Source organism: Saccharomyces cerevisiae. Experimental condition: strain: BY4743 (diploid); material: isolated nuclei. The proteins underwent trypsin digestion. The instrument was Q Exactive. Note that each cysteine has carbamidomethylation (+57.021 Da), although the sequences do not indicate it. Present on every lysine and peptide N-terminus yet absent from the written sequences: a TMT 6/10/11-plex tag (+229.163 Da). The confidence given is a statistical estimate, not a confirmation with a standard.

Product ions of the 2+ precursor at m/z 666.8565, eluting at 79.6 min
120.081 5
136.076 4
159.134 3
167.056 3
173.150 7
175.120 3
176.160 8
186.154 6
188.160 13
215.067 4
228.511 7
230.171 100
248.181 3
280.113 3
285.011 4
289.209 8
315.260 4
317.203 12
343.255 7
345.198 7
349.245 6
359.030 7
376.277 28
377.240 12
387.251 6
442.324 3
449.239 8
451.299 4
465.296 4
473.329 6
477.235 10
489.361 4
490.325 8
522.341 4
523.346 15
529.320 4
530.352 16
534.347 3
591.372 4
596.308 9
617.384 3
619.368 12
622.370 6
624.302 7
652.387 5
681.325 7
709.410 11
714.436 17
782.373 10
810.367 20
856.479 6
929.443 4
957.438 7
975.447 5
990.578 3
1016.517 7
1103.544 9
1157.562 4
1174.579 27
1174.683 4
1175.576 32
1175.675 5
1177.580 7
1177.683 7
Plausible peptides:
1. SCFGEFK (prob. 0.99)
Modified residues: only the fixed ones | Mass error: +2.6 ppm | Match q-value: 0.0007 | From protein: Histidine biosynthesis trifunctional protein (HIS4, P00815) | Taxon: Saccharomyces cerevisiae | Precursor neutral mass: 1331.698 Da | Specificity: one end was not made by the enzyme | Order not shown by the fragments: none
Peak assignments:
230.171 → whole tag
376.277 → y1
810.367 → b5
523.346 → y2
317.203 → b1
709.410 → y4
477.235 → b2
782.373 → a5
596.308 → a3
449.239 → a2
289.209 → a1
681.325 → b4
957.438 → b6
624.302 → b3
1016.517 → y6
856.479 → y5
652.387 → y3
120.081 → imm. F
929.443 → a6